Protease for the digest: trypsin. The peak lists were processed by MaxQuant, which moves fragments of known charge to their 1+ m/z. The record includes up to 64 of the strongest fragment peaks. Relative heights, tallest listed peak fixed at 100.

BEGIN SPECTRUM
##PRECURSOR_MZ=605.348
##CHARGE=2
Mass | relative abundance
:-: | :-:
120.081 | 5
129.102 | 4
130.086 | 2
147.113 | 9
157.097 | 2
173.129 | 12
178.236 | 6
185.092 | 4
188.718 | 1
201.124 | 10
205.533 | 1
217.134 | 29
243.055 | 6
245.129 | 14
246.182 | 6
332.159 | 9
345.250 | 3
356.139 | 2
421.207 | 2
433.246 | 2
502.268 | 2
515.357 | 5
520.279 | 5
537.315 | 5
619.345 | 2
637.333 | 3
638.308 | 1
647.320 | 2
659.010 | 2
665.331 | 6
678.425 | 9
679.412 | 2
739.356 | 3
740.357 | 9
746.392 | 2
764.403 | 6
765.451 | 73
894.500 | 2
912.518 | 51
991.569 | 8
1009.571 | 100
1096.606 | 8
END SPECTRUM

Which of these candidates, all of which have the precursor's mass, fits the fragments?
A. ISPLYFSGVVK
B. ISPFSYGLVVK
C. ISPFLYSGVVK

B, namely ISPFSYGLVVK. Matches among the b and y ions: 7 for A, 10 for B and 8 for C.

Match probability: 0.99
Ions assigned: y1 147.113; y2 246.182; y3 345.250; y5 515.357; y6 678.425; y7 765.451; y8 912.518; y9 1009.571; y10 1096.606; b2 201.124; y1-H2O 129.102; y1-NH3 130.086; y9-H2O 991.569; a2 173.129; internal-SP-CO 157.097; internal-SP 185.092; internal-PF-CO 217.134; internal-PF 245.129; internal-SPF 332.159; internal-SYGL 421.207; internal-YGLV 433.246; internal-PFSYGL 665.331; immonium F 120.081